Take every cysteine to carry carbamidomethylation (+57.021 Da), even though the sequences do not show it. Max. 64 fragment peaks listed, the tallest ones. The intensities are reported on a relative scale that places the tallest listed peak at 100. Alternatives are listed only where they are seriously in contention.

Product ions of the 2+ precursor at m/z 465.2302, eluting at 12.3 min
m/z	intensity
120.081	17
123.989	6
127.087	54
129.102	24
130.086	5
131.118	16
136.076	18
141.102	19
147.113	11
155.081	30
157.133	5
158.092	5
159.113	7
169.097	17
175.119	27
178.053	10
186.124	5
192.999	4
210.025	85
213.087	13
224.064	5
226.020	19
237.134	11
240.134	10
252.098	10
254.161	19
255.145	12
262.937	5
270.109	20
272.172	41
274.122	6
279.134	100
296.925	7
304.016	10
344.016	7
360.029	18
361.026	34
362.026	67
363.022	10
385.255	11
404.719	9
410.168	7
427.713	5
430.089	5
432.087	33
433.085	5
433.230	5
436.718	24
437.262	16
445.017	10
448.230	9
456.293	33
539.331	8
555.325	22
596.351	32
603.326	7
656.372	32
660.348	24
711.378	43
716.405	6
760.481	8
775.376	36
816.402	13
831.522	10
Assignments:
175.119 → y(1) +R
272.172 → y(2) +P
385.255 → y(3) +L
456.293 → y(4) +A
603.326 → y(5) +M[Oxidation]
660.348 → y(6) +G
775.376 → y(7) +D
436.718 → y(8)++ +P
155.081 → b(2) +GP
270.109 → b(3) +D
158.092 → y(1)-NH3
254.161 → y(2)-H2O
255.145 → y(2)-NH3
539.331 → y(5)-CH4SO
596.351 → y(6)-CH4SO
711.378 → y(7)-CH4SO
404.719 → y(8)-CH4SO++
427.713 → y(8)-H2O++
252.098 → b(3)-H2O
410.168 → b(5)-CH4SO
127.087 → a(2)
433.230 → precursor-CH4SO++
Proposed sequence: GPDGM[Oxidation]ALPR [0.99]
Mods: oxidation on M5
Elemental formula: C38H64N12O13S
Monoisotopic mass: 928.4437 Da
Matched intensity: 38%
Bonds covered: 8 of 8
Species: Homo sapiens
Order not fixed by the main ion series: none

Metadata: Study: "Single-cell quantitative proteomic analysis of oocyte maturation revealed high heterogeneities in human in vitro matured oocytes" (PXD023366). Species sampled: Homo sapiens. Conditions of this sample: material: oocyte (single cell); time: metaphase II; treatment: in vitro maturation. Peptides were produced with trypsin as the protease. Instrument = Q Exactive HF; fragmentation = HCD.